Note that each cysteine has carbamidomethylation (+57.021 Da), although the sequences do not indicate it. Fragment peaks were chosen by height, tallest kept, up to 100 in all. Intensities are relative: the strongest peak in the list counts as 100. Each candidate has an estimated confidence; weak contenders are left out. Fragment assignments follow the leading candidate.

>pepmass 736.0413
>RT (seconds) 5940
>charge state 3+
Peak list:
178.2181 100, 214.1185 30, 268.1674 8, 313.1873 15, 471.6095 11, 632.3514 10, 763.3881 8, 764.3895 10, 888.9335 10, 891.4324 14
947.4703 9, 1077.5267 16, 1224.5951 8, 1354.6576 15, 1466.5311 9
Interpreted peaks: 632.3514 = y4 | 763.3881 = y5 +M | 1077.5267 = y7 +WQ | 1224.5951 = y8 +F | 947.4703 = y14^2+ | 214.1185 = b2 +VN | 313.1873 = b3 +V | 888.9335 = y13-H2O^2+
Call: VNVVEALQEFWQMK[GG]QSR (strong)
Molecular formula: C97H152N28O29S | Error: +0.9 ppm | Intensity explained: 39% | Bond coverage: 6 of 16 | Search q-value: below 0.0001 | Source protein: LIX1-like protein (LIX1L, Q8IVB5) | Organism: Homo sapiens

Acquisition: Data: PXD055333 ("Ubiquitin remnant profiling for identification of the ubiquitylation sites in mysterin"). Sample organism: Homo sapiens. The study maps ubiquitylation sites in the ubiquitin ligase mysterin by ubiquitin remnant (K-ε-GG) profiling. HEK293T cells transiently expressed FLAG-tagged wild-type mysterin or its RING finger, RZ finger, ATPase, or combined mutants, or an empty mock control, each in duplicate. Conditions of this sample: strain: HEK293T; material: cells; genotype: mysterin RING finger mutant (H4014N) overexpression; extract: K-ε-GG ubiquitin remnant peptide enrichment. Digestion of the proteins employed trypsin. Setup: Orbitrap Fusion Lumos, HCD.